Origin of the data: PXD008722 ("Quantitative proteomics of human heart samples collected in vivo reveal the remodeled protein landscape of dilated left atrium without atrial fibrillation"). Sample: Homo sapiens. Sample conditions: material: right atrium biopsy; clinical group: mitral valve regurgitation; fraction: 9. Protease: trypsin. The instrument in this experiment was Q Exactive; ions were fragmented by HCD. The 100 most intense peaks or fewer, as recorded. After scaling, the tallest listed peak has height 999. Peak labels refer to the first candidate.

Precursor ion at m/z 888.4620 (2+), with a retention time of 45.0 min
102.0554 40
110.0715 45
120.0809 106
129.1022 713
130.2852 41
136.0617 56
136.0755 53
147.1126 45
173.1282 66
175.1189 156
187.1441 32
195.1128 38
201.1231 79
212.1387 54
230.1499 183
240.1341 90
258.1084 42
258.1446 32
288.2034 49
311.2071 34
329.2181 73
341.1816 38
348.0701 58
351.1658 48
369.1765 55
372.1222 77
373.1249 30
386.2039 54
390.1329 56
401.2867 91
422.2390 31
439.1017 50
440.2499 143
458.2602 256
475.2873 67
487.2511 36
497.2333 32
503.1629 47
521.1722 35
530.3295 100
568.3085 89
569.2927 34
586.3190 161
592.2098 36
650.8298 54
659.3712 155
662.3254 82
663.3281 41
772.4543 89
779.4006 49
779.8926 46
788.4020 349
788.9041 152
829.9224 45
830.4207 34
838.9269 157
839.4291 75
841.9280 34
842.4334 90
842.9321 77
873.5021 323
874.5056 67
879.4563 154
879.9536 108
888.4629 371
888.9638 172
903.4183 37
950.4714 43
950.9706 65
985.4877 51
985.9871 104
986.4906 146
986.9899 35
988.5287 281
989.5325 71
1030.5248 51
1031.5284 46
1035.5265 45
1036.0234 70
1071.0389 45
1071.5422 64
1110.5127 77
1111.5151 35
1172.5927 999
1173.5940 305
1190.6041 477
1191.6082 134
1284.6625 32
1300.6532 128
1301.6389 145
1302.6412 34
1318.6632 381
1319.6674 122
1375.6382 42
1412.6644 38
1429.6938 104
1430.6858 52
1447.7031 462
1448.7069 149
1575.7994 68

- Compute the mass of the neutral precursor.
  It comes to 1774.909 Da, via (m/z − 1.00728) × 2.

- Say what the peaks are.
  175.1189 y1 +R | 288.2034 y2 +I | 401.2867 y3 +L | 530.3295 y4 +E | 659.3712 y5 +E | 772.4543 y6 +I | 873.5021 y7 +T | 988.5287 y8 +D | 1190.6041 y9 +W[Oxidation] | 1318.6632 y10 +Q | 1447.7031 y11 +E | 1575.7994 y12 +K | 838.9269 y13++ +T | 201.1231 b2 +VT | 329.2181 b3 +K | 458.2602 b4 +E | 586.3190 b5 +Q | 903.4183 b7 +W[Oxidation]D | 1375.6382 b11 | 1172.5927 y9-H2O | 1300.6532 y10-H2O | 1301.6389 y10-NH3 | 650.8298 y10-H2O++ | 1429.6938 y11-H2O | 779.4006 y12-H2O++ | 779.8926 y12-NH3++ | 829.9224 y13-H2O++ | 311.2071 b3-H2O | 440.2499 b4-H2O | 568.3085 b5-H2O | 569.2927 b5-NH3 | 173.1282 a2 | 879.4563 parent-H2O++ | 888.4629 parent++ | 212.1387 TK-H2O internal | 230.1499 TK internal | 240.1341 KE-H2O internal | 258.1084 EQ internal | 258.1446 KE internal | 386.2039 KEQ internal | 487.2511 TKEQ internal | 102.0554 imm(E) | 830.4207 y13-H2O++ iso1 | 839.4291 y13++ iso1 | 874.5056 y7 iso1 | 879.9536 parent-H2O++ iso1 | 888.9638 parent++ iso1 | 989.5325 y8 iso1 | 1173.5940 y9-H2O iso1 | 1191.6082 y9 iso1 | 1302.6412 y10-NH3 iso1 | 1319.6674 y10 iso1 | 1430.6858 y11-H2O iso1 | 1448.7069 y11 iso1

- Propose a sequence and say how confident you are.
  1) VTKEQW[Oxidation]DTIEELIR (prob. 90%)

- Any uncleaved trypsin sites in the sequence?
  missed=1; after K3.

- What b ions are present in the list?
  b2, b3, b4, b5, b7 and b11.

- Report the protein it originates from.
  2,4-dienoyl-CoA reductase [(3E)-enoyl-CoA-producing], mitochondrial (DECR1, Q16698), residues 317 to 330.